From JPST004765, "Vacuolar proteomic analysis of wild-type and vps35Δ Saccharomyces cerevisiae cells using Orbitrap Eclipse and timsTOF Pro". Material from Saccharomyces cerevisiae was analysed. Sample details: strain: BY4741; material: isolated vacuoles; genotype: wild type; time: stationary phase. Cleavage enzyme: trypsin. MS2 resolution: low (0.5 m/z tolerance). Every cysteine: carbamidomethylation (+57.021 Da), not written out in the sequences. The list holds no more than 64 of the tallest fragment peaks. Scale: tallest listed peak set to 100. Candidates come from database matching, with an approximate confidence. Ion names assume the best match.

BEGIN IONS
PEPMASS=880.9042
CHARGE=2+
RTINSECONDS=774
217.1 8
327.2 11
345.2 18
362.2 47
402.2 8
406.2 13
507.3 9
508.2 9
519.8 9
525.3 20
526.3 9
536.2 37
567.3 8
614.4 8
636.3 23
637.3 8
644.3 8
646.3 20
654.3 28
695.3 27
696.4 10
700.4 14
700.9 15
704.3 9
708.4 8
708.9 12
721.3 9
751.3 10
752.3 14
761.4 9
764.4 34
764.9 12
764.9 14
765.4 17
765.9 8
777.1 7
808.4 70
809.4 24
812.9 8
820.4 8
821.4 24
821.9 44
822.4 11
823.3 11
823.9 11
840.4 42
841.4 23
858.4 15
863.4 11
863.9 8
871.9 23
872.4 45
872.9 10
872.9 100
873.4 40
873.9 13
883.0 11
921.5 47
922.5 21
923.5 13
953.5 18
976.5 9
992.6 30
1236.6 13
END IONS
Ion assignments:
362.2,y3 +QNT
525.3,y4 +Y
654.3,y5 +E
840.4,y7 +AD
953.5,y8 +I
567.3,b5
695.3,b6 +Q
808.4,b7 +I
921.5,b8 +I
992.6,b9 +A
1236.6,b11 +DE
700.4,b12^2 +Y
764.4,b13^2 +Q
821.4,b14^2 +N
217.1,y2-NH3
345.2,y3-NH3
507.3,y4-H2O
636.3,y5-H2O
751.3,y6-H2O
752.3,y6-NH3
871.9,prec-H2O^2
526.3,y4 isotope
696.4,b6 isotope
809.4,b7 isotope
841.4,y7 isotope
922.5,b8 isotope
Peptide candidates:
1. LNSHDQIIADEYQNT (confidence 0.99)
Molecular formula: C74H113N21O29 | Theoretical neutral mass: 1759.8013 Da | Mass error: -4.2 ppm | Matched intensity: 50% | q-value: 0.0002 | Organism: Saccharomyces cerevisiae | Precursor neutral mass: 1759.794 Da | Peptide ends: one end was not made by the enzyme